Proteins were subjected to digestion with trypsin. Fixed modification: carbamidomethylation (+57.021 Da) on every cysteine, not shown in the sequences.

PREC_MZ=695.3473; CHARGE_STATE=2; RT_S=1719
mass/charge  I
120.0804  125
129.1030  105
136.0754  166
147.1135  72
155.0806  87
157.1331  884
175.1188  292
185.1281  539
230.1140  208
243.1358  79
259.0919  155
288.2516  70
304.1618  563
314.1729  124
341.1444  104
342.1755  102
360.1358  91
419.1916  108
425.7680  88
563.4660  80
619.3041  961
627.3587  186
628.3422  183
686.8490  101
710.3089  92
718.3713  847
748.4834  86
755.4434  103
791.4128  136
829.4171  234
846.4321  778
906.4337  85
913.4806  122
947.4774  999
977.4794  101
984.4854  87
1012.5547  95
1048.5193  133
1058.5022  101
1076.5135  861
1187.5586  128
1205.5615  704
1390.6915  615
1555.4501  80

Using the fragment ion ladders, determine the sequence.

The precursor m/z of 695.3473 at charge 2+ translates to a neutral mass of 1388.680 Da.

y series (read from the C-terminus; start 19.018, water plus a proton):
y1 175.1188: +156.1010 = R
y2 304.1618: +129.0430 = E
y3 419.1916: +115.0298 = D
y5 619.3041: +200.1125 = a gap consistent with L/I + S, or T + V
y6 718.3713: +99.0672 = V
y7 846.4321: +128.0608 = Q
y8 947.4774: +101.0453 = T
y9 1076.5135: +129.0361 = E
y10 1205.5615: +129.0480 = E
From the end of the y ladder to the whole peptide (MH+): 184.13 = a gap consistent with A + L/I

b series, read from the N-terminus, starting from a proton (1.007):
b2 185.1281: +184.1208 = a gap consistent with A + L/I
b3 314.1729: +129.0448 = E

Sequence with mass gaps: [gap 184.1208]EETQV[gap 200.1125]DER.

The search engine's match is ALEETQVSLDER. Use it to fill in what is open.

The gap of 184.1208 is AL, calculated 184.121.
The gap of 200.1125 is SL, calculated 200.116.
The whole peptide comes to 1388.678 Da, against 1388.680 measured.

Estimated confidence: 99%
Peak annotations:
947.48	y8
619.30	y5
157.13	a2
1076.51	y9
718.37	y6
846.43	y7
1205.56	y10
304.16	y2
185.13	b2
175.12	y1
230.11	int(TQ)
259.09	int(EE)
1187.56	y10-H2O
314.17	b3
419.19	y3
1058.50	y9-H2O
243.14	int(LE)